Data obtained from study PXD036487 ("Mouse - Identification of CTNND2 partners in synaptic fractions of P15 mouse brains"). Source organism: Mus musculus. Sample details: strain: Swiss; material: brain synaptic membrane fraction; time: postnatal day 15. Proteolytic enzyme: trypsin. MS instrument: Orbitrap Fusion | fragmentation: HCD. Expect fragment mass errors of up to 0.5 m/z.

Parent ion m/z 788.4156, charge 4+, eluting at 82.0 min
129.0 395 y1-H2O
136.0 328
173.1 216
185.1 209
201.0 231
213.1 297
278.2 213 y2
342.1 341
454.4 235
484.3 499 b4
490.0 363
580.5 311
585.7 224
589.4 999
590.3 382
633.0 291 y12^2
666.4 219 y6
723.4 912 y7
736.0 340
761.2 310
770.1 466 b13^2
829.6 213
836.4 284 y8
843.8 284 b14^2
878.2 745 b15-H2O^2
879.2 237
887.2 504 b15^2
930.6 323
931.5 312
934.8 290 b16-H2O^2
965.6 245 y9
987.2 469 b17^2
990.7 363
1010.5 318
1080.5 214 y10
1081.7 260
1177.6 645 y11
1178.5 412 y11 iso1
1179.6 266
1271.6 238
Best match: LEKIPIERESELTFSLSPDELGTSSIMK at M+1
Estimated probability: 90%
Chemical formula: C138H229N33O48S; Observed mass: 3149.633 Da (M+1 peak); Order taken from the database: L1-I4, P5-T13, T23-I26, M27-K28